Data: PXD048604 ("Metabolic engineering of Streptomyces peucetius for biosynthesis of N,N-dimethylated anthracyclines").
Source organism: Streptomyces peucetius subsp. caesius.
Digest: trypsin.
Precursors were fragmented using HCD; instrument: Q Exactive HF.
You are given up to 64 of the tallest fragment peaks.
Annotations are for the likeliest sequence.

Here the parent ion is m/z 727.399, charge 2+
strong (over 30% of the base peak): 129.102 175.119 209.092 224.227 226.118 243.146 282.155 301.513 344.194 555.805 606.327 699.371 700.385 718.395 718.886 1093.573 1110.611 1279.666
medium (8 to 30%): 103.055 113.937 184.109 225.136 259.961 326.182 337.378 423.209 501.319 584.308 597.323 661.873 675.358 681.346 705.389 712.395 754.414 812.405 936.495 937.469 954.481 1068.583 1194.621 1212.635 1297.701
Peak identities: 175.119 (y1+), 700.385 (y6+), 1110.611 (y10+), 555.805 (y10++), 606.327 (y11++), 243.146 (b2+), 344.194 (b3+), 754.414 (b7+), 1279.666 (b12+), 812.405 (y7-NH3+), 1093.573 (y10-NH3+), 1194.621 (y11-NH3+), 597.323 (y11-H2O++), 661.873 (y12-NH3++), 225.136 (b2-H2O+), 226.118 (b2-NH3+), 326.182 (b3-H2O+), 718.395 (prec-H2O++), 718.886 (prec-NH3++)
Suggested sequence: NKTPALEGSPQRR, fairly high, 90%
Calculated mass: 1452.7797 Da
Bond coverage: 4 of 12
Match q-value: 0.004
Protein match: Small ribosomal subunit protein uS12 (rpsL, A0ABY6ICX0)
Position in protein: 19-31
Species: Streptomyces peucetius
Measured neutral mass: 1452.783 Da
Order taken from the database: N1-K2, P4-E7, G8-R12